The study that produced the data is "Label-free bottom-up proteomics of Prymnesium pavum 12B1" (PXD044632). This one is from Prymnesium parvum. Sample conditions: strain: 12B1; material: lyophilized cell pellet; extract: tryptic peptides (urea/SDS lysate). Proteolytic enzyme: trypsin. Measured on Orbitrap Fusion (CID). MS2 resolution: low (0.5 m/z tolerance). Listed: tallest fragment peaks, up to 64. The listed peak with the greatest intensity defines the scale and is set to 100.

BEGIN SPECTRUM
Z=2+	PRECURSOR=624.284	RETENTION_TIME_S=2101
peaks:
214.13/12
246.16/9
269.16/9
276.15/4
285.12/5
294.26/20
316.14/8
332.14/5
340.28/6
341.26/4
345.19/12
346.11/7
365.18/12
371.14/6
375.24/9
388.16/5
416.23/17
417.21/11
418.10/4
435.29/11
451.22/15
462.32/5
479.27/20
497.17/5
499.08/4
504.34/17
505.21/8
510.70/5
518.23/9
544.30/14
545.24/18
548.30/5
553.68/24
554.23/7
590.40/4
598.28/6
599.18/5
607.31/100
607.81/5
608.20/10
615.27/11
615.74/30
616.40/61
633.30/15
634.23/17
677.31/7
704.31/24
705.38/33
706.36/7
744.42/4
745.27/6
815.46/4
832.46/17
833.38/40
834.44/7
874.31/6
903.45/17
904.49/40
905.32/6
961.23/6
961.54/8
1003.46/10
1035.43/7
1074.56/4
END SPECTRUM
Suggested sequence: AAAMAQAEEEAR
Confidence in the match: 99%
Modifications: none | Intensity explained: 22% | Protein: Uncharacterized protein (AB1Y20_022011, A0AB34JH56) | Order not shown by the fragments: A11-R12
Peak identities:
b3: 214.13
y2: 246.16
b4: 345.19
y3: 375.24
a5: 388.16
b5: 416.23
y4: 504.34
y4 M+1: 505.21
b6: 544.30
b7-NH3: 598.28
y5: 633.30
y6: 704.31
b8: 744.42
y7-NH3: 815.46
y7: 832.46
y8: 903.45